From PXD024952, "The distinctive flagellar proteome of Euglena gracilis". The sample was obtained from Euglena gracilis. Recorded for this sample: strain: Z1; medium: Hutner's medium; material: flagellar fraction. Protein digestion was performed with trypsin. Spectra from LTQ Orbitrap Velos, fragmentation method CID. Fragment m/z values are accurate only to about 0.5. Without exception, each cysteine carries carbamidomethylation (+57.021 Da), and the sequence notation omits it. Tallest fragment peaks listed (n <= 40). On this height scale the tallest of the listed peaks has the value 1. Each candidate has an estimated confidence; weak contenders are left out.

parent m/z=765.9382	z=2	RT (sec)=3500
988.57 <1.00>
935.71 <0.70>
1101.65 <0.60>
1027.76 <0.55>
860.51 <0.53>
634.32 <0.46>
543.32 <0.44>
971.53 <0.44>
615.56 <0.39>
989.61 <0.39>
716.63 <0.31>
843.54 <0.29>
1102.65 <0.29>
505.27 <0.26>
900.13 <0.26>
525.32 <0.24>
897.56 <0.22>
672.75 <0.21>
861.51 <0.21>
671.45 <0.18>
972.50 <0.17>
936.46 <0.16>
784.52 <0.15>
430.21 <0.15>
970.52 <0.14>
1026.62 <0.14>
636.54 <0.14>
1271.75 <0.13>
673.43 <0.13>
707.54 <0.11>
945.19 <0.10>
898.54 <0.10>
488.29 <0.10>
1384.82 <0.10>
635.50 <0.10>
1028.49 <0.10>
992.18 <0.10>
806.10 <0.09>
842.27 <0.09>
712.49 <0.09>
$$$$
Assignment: VSDKIQLLENMLK
P(correct): 99%
Chemical formula: C67H119N17O21S
Theoretical neutral mass: 1529.8487 Da
Precursor mass error: +8.6 ppm
Explained intensity: 75%
Cleavages seen: 10 of 12
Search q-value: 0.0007
Neutral mass: 1529.862 Da
Annotation: 505.27 = y4; 634.32 = y5; 860.51 = y7; 988.57 = y8; 1101.65 = y9; 615.56 = y10++; 716.63 = y12++; 430.21 = b4; 543.32 = b5; 671.45 = b6; 784.52 = b7; 897.56 = b8; 1026.62 = b9; 1271.75 = b11; 636.54 = b11++; 1384.82 = b12; 488.29 = y4-NH3; 843.54 = y7-NH3; 970.52 = y8-H2O; 971.53 = y8-NH3; 707.54 = y12-H2O++; 525.32 = b5-H2O; 635.50 = y5 isotope; 861.51 = y7 isotope; 898.54 = b8 isotope; 972.50 = y8-NH3 isotope; 989.61 = y8 isotope; 1102.65 = y9 isotope